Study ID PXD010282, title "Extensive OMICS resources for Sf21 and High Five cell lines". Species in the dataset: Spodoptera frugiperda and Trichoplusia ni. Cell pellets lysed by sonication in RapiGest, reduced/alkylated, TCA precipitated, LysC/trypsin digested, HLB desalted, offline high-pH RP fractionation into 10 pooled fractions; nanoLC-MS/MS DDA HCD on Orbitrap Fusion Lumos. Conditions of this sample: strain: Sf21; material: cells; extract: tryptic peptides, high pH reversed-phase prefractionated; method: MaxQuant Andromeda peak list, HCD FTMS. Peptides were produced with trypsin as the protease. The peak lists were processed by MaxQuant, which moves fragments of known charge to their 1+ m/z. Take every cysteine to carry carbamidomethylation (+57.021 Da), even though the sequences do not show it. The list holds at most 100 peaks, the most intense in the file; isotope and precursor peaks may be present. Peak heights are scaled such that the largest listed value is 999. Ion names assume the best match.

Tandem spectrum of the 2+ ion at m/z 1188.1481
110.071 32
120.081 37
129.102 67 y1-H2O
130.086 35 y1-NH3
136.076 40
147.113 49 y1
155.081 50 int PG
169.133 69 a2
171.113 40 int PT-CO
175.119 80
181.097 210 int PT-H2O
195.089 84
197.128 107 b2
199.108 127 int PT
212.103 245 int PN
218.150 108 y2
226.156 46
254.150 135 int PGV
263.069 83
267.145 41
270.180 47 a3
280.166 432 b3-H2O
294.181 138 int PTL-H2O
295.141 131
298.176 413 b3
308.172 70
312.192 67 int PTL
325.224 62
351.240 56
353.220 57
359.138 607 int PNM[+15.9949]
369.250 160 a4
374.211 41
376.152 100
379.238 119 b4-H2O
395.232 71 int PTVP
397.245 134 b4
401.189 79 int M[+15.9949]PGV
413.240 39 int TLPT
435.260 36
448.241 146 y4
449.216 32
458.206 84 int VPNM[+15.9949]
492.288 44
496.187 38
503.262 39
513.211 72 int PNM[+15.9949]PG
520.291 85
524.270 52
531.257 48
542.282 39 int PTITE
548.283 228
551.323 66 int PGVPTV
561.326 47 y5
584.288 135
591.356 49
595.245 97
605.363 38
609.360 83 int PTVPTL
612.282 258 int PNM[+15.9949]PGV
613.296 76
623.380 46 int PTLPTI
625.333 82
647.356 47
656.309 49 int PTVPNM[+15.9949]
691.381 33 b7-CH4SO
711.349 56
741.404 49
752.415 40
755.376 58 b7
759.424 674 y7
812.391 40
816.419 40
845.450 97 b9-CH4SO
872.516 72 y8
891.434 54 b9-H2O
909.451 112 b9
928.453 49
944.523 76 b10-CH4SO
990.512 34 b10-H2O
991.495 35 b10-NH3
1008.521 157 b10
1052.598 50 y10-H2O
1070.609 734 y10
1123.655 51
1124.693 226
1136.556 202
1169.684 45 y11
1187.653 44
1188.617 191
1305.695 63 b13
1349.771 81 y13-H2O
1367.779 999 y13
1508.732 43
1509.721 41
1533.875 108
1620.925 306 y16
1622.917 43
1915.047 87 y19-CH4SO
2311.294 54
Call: VPTVPNM[+15.9949]PGVPTVPTLPTITEAK (0.99)
Modified residues: oxidation on M7
Calculated mass: 2374.2818 Da
Intensity explained: 71%
Precursor neutral mass: 2374.282 Da